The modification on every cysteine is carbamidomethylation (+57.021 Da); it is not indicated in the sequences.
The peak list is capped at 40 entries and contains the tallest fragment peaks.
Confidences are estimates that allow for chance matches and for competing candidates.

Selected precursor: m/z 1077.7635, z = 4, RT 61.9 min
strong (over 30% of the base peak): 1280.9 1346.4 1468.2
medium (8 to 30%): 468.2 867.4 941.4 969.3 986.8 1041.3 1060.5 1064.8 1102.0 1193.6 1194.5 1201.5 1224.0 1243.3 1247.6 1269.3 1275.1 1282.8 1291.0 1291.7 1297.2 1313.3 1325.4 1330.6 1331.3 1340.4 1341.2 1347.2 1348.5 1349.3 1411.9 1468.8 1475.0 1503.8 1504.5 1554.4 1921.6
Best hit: VFATPEDTEVSPNKGTLSVMDQFAQEIATCSSNNGNPVPR, probability 0.90
Formula: C182H287N51O66S2 | Calculated monoisotopic mass: 4307.0111 Da | Precursor error: +3.2 ppm | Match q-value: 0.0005 | Organism: Mus musculus
Interpreted peaks:
468.2: y(4)
867.4: y(8)
1041.3: y(10)
1201.5: y(11)
1331.3: y(37)^3+
986.8: b(19)^2+
1247.6: b(23)^2+
1411.9: b(26)^2+
1468.2: b(27)^2+
1503.8: b(28)^2+
1554.4: b(29)^2+

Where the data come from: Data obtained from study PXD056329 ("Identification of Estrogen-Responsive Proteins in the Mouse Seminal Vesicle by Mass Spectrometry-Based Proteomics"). This one is from Mus musculus. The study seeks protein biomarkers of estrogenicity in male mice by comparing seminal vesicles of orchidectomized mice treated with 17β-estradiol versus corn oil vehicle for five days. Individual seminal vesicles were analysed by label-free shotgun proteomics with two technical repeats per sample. Sample conditions: strain: CD-1; material: seminal vesicle; health: orchidectomized; treatment: vehicle (corn oil); time: 5 days daily injection, 24 h after last dose. The peptides result from digestion with trypsin. Run on LTQ Orbitrap Velos. Fragments were measured at unit resolution, so match them within 0.5 m/z.